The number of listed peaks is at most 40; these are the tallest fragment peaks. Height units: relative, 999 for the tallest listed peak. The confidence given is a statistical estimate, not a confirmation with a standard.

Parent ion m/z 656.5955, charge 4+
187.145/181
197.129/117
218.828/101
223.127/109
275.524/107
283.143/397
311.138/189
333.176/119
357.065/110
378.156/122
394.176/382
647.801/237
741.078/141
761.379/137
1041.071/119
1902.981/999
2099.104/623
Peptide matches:
- FYTIPVNGGNATEIKDTKDILADK	low, 60%
Explained peaks: 333.18 y3, 1902.98 y18, 2099.10 y20, 311.14 b2, 394.18 b3-H2O, 283.14 a2, 197.13 int PV

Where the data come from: Sample species: Flavobacterium johnsoniae. Recorded for this sample: strain: CJ1827 (streptomycin-resistant derivative of ATCC 17061); material: cell lysate; medium: Casitone Yeast Extract (CYE); extract: anti-GFP co-immunoprecipitation after DSSO cross-linking. Cleaved with trypsin. Note that the instrument was Q Exactive Plus. Note that fragments of known charge are reported as if singly charged.